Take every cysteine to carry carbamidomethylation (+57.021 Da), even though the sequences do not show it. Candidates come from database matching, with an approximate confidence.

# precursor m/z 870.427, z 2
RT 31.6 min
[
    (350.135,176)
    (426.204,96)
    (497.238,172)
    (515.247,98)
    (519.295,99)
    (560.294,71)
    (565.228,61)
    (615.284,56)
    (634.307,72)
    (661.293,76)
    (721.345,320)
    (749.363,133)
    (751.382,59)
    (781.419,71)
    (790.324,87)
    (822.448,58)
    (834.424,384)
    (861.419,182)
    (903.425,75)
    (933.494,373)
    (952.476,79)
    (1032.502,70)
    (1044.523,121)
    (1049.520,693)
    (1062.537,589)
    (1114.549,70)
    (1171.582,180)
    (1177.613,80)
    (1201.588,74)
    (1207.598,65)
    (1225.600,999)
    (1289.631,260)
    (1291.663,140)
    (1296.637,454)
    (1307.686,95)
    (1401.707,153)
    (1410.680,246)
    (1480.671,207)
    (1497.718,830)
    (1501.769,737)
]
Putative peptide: EISNAYEVLSDDEKK (confident)
Mods: none
Molecular formula: C74H118N18O30
Calculated monoisotopic mass: 1738.8261 Da
Bond coverage: 9 of 14
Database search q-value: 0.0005
Ion assignments: 634.307 y5; 721.345 y6; 834.424 y7; 933.494 y8; 1062.537 y9; 1225.600 y10; 1296.637 y11; 1410.680 y12; 1497.718 y13; 749.363 y13 2+; 515.247 b5; 1044.523 y9-H2O; 1207.598 y10-H2O; 426.204 b4-H2O; 497.238 b5-H2O; 790.324 b7-NH3; 861.419 parent-H2O 2+

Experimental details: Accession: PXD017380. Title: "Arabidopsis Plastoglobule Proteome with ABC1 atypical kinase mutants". The sample was obtained from Arabidopsis thaliana. Conditions of this sample: strain: Col-0; time: 2.5 weeks growth; medium: soil, 16 hour photoperiod. The protein sample was treated with trypsin for digestion. The mass spectrometer was Q Exactive.